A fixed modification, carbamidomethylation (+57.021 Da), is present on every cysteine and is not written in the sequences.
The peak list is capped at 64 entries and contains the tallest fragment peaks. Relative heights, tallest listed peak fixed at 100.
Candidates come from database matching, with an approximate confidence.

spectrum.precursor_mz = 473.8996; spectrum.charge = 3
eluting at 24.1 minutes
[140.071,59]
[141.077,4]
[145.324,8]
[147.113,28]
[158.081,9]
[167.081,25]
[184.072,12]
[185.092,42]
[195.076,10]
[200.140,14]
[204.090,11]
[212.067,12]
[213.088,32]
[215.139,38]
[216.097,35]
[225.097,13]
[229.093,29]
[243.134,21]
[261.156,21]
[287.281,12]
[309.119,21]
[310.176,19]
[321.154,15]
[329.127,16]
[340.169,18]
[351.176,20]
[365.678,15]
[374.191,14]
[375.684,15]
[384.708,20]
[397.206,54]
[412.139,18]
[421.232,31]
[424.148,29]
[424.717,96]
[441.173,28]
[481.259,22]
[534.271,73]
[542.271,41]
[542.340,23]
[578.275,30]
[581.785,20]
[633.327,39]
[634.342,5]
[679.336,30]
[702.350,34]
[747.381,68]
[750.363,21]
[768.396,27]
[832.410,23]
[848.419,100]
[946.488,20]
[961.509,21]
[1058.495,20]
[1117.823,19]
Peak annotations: 147.113: y1+ +K; 310.176: y2+ +Y; 397.206: y3+ +S; 534.271: y4+ +H; 633.327: y5+ +V; 747.381: y6+ +N; 374.191: y6++; 848.419: y7+ +T; 424.717: y7++; 961.509: y8+ +L; 481.259: y8++; 365.678: y6-NH3++; 213.088: b2-H2O+; 441.173: b4-H2O+; 215.139: internal LT; 216.097: internal TN; 225.097: internal HS; 229.093: internal NN; 351.176: internal NVH
Match: ETNNLTNVHSYK
Est. probability: 0.99
Mods: none | Monoisotopic mass: 1418.6790 Da | Precursor error: -1.4 ppm | Intensity explained: 50% | Bond coverage: 8 of 11 | From protein: Large ribosomal subunit protein eL28z (RPL28A, O82204) | Protein positions: 36-47 | Residues the ladder does not order: E1-N4

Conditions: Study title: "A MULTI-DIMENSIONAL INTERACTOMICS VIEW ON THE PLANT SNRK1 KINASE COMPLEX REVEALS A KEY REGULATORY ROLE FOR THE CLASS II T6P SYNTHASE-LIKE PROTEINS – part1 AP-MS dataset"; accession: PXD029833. Taxon: Arabidopsis thaliana. Proteolysis was carried out with trypsin.